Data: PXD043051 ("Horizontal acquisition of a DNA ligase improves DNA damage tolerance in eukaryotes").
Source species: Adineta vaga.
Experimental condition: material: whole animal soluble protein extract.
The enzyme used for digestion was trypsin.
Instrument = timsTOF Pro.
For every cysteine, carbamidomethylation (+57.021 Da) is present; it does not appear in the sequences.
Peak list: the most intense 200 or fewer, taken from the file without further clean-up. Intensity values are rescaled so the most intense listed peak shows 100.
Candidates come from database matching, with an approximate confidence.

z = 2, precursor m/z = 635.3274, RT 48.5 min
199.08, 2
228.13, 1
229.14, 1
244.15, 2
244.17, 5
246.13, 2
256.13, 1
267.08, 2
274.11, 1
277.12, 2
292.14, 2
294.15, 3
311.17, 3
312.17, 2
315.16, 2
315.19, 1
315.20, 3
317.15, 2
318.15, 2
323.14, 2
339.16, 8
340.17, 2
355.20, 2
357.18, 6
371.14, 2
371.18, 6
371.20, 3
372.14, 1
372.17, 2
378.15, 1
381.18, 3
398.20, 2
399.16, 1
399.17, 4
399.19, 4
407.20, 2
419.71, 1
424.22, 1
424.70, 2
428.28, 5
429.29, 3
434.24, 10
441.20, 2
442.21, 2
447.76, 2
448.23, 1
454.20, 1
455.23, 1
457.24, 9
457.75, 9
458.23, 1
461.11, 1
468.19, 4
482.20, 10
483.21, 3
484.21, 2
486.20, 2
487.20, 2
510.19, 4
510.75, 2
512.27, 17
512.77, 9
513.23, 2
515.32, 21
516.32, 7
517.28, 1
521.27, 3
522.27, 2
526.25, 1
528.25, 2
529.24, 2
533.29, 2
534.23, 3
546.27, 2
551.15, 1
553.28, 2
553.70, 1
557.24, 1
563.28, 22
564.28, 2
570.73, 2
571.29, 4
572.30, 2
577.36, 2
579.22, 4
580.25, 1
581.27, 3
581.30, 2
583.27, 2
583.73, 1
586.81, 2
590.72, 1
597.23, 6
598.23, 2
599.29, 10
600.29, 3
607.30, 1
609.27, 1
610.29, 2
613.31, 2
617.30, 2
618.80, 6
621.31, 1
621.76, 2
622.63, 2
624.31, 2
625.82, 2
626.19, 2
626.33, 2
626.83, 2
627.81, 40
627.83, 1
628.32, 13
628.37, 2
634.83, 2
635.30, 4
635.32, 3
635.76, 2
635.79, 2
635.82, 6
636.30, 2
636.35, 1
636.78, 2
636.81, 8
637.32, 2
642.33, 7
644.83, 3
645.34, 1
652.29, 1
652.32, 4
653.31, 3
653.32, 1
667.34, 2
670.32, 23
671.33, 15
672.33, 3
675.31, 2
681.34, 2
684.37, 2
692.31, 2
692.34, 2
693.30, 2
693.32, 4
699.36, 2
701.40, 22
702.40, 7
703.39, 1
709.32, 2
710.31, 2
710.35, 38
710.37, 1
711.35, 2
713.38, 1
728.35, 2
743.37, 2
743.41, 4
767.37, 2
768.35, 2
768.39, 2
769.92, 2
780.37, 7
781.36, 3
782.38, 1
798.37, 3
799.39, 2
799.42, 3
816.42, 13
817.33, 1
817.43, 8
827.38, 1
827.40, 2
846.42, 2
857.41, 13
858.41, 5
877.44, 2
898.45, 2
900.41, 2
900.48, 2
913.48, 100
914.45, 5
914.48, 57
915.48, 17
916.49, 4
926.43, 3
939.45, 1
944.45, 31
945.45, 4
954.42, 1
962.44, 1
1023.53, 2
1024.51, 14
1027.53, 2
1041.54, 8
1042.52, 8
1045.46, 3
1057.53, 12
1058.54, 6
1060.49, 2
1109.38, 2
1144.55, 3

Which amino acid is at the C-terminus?
Lysine, symbol K.

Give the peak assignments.
244.17 (y2) | 315.20 (y3) | 428.28 (y4) | 515.32 (y5) | 701.40 (y6) | 816.42 (y7) | 913.48 (y8) | 457.24 (y8(2+)) | 1041.54 (y9) | 521.27 (y9(2+)) | 357.18 (b3) | 684.37 (y6-NH3) | 799.39 (y7-NH3) | 1023.53 (y9-H2O) | 1024.51 (y9-NH3) | 512.27 (y9-H2O(2+)) | 339.16 (b3-H2O) | 626.33 (prec-H2O(2+)) | 635.32 (prec(2+)) | 486.20 (int(PDWS)) | 670.32 (int(PDWSLA)) | 457.75 (y8(2+) isotope) | 512.77 (y9-H2O(2+) isotope) | 626.83 (prec-H2O(2+) isotope) | 671.33 (int(PDWSLA) isotope) | 672.33 (int(PDWSLA) 2nd isotope) | 702.40 (y6 isotope) | 817.43 (y7 isotope) | 914.48 (y8 isotope) | 915.48 (y8 2nd isotope) | 916.49 (y8 3rd isotope)

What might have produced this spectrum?
#1 EVQPDWSLAPK: very high

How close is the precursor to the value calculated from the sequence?
Error +0.1 ppm vs. calculated m/z 635.3273.

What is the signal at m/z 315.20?
m/z 315.20: y3, the last 3 residues (APK), charge 1+.

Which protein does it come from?
Proteasome subunit beta (EDS130_LOCUS7948, A0A813X6N8, Adineta ricciae), residues 249 to 259 (not unique: other genes encoding it, 1).